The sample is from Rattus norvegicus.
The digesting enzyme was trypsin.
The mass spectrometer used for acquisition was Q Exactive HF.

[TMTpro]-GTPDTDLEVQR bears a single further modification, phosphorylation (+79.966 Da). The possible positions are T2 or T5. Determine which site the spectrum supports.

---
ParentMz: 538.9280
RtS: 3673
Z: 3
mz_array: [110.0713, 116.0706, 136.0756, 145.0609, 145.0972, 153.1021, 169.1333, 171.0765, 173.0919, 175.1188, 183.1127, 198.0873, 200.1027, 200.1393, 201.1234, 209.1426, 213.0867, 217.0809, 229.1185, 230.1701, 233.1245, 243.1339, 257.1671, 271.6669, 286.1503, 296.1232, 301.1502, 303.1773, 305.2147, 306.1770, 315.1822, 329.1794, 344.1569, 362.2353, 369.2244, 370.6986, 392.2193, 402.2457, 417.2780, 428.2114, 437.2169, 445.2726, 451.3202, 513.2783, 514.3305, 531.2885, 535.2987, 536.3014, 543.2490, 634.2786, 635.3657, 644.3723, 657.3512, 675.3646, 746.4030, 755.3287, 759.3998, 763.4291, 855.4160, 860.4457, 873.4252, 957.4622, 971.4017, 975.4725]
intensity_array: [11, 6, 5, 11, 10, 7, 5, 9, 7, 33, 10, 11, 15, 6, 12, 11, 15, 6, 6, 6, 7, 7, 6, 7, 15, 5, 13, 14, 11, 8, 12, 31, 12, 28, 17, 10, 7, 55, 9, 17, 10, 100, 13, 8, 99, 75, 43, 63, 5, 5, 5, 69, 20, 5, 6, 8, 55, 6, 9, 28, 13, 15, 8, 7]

Localized to T2: [TMTpro]-GT[Phospho]PDTDLEVQR. b4+ at 755.3287, y7+ at 860.4457 and y8+ at 975.4725 can be explained by T2 but not by T5.

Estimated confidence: 99%
Fragment ions:
  445.2726 b2-H3PO4+
  531.2885 y4+
  644.3723 y5+
  759.3998 y6+
  402.2457 y3+
  175.1188 y1+
  860.4457 y7+
  362.2353 b1+
  657.3512 b4-H3PO4+
  213.0867 int PD
  957.4622 y8-H2O+
  286.1503 y2-NH3+
  303.1773 y2+
  873.4252 b6-H3PO4+
  201.1234 int DL-CO
  305.2147 whole tag
  513.2783 y4-H2O+
  971.4017 b6+
  755.3287 b4+
  243.1339 int LE
  975.4725 y8+
  229.1185 int DL
  217.0809 int DT
  543.2490 b2+